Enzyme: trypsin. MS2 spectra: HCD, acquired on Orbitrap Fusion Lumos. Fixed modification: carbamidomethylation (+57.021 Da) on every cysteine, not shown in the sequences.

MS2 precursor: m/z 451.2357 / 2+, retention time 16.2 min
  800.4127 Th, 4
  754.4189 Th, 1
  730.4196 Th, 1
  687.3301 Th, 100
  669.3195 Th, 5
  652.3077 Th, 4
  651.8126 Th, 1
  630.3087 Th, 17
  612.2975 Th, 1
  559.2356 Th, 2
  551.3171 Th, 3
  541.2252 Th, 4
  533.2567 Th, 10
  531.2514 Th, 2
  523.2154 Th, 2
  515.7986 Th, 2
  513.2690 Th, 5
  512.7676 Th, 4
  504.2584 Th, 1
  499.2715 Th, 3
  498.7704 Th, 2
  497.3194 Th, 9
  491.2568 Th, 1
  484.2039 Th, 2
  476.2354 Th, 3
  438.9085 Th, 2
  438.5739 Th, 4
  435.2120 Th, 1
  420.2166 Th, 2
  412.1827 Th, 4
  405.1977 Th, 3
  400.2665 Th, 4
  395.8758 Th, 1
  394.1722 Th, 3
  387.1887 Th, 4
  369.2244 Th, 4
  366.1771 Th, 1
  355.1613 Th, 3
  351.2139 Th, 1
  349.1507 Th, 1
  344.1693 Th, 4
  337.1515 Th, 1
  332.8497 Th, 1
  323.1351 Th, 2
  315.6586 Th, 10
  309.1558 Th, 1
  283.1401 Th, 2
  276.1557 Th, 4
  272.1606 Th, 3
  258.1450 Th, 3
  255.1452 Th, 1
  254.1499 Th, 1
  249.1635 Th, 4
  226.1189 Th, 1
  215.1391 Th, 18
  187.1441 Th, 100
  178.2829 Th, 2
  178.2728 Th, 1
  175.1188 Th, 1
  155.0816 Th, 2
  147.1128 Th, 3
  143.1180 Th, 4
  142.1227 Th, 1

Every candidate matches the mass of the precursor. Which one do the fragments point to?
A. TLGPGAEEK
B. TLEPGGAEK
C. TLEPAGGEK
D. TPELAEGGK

A, i.e. TLGPGAEEK.

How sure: 99%
Interpreted peaks: y7 = 687.3301, a2 = 187.1441, b2 = 215.1391, y6 = 630.3087, y6++ = 315.6586, y5 = 533.2567, y7-H2O = 669.3195, y7++ = 344.1693, y2 = 276.1557, y3-H2O = 387.1887, y8 = 800.4127, b3 = 272.1606, y3 = 405.1977, int. PGAE = 355.1613, y4 = 476.2354, y1 = 147.1128, y2-H2O = 258.1450, int. PGAEE = 484.2039, int. GP = 155.0816, int. GPGA = 283.1401, b3-H2O = 254.1499, y6-H2O = 612.2975, int. PGA = 226.1189